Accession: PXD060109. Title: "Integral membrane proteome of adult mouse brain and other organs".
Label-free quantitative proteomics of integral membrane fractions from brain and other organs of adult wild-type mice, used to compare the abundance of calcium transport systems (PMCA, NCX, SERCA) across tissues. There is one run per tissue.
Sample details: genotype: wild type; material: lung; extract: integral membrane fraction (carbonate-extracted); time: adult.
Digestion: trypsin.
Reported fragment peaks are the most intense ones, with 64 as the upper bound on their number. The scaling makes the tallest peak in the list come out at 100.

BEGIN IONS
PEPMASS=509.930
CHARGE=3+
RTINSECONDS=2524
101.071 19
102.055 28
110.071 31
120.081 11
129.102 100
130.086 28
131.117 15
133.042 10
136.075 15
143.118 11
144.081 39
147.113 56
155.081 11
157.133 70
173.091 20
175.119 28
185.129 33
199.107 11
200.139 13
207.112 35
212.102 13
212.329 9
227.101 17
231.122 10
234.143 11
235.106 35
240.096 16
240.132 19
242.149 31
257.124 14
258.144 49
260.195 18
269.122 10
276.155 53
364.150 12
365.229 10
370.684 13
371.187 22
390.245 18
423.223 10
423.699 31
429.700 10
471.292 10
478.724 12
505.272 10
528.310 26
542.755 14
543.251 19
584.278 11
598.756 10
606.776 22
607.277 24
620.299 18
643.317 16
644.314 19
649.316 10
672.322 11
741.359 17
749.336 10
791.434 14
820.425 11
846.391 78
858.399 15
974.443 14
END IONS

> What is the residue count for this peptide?
13 residues.

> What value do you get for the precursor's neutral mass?
1526.768 Da, i.e. (m/z − 1.00728) × 3.

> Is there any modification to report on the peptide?
No, nothing to report.

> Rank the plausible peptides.
ALLQQQPEDDSKR
Estimated probability: 99%

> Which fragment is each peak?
{"846.39": "y7", "157.13": "a2", "185.13": "b2", "423.70": "y7²⁺", "102.06": "immonium E", "175.12": "y1", "607.28": "y10-NH3²⁺", "606.78": "y10-H2O²⁺", "101.07": "immonium Q", "543.25": "y9-NH3²⁺", "390.25": "y3", "620.30": "y5", "542.76": "y9-H2O²⁺", "974.44": "y8", "478.72": "y8-H2O²⁺", "672.32": "y11²⁺", "749.34": "y6", "505.27": "y4"}

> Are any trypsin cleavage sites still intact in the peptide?
No cut occurred after K12, so the count is 1.

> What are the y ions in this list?
y1, y3, y4, y5, y6, y7, y8 and y11.

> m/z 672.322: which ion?
m/z 672.322 is identified as y11²⁺, representing the last 11 residues (LQQQPEDDSKR), charge 2+.